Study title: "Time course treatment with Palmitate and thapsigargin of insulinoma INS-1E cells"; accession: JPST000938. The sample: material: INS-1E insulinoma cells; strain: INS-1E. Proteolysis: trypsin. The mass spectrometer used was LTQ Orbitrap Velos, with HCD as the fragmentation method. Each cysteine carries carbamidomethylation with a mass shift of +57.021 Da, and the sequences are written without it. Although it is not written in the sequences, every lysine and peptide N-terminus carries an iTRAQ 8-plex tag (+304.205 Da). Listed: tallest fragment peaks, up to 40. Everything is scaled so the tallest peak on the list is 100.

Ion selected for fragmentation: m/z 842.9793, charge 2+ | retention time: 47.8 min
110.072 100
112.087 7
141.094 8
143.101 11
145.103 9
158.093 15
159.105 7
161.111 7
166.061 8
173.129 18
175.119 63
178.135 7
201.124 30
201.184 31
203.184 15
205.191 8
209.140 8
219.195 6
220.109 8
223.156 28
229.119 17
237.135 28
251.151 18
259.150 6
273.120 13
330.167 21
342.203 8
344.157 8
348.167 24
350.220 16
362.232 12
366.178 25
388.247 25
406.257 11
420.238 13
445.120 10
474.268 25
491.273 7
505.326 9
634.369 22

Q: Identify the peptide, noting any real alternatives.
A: TVEIVHIDIADR
Posterior probability: 99%
Competing matches: -

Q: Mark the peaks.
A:
mz,ion
175.119,y1
474.268,y4
406.257,b1
505.326,b2
634.369,b3
158.093,y1-NH3
273.120,y2-NH3
344.157,y3-NH3
342.203,internal VEI
350.220,internal IVH
366.178,internal HID
110.072,immonium H
112.087,immonium R-NH3